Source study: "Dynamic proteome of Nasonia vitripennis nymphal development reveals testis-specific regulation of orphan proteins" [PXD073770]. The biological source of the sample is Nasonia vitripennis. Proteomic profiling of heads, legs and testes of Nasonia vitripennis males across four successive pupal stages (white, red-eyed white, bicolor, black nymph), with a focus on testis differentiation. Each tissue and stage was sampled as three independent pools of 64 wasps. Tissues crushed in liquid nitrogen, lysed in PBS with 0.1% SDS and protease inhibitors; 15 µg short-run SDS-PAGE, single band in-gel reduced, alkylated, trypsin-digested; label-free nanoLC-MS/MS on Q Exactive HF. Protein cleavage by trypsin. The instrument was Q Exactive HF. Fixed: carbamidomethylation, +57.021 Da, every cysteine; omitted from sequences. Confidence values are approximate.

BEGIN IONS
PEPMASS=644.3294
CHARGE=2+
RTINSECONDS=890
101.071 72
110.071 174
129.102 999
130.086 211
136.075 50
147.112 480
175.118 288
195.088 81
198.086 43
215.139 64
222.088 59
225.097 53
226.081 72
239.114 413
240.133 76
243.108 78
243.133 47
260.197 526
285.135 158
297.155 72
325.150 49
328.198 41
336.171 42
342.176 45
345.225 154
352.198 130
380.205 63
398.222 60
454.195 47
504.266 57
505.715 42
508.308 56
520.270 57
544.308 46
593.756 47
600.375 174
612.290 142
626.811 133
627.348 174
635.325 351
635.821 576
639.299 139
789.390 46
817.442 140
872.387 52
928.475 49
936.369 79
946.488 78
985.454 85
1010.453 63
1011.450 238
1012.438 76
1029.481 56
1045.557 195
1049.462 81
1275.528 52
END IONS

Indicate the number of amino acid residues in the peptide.
A total of 11 residues.

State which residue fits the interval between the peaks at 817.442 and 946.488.
Delta = 129.046; match: glutamate (E) (residue mass 129.043).

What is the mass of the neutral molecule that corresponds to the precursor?
1286.644 Da [(m/z − 1.00728) × 2].

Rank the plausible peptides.
1. QNVENAKEDIK | 0.99

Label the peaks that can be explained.
129.102 -> y(1)-H2O | 635.821 -> precursor-NH3^2+ | 260.197 -> y(2) | 147.112 -> y(1) | 635.325 -> precursor-H2O^2+ | 1011.450 -> b(9)-NH3 | 130.086 -> y(1)-NH3 | 1045.557 -> y(9) | 817.442 -> y(7) | 352.198 -> y(6)^2+ | 243.108 -> b(2) | 946.488 -> y(8) | 101.071 -> a(1) | 226.081 -> b(2)-NH3 | 1010.453 -> b(9)-H2O | 504.266 -> y(4) | 225.097 -> b(2)-H2O | 928.475 -> y(8)-H2O | 325.150 -> b(3)-NH3 | 454.195 -> b(4)-NH3 | 342.176 -> b(3)

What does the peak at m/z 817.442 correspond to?
At m/z 817.442: y(7), corresponding to the last 7 residues (NAKEDIK), charge 1+.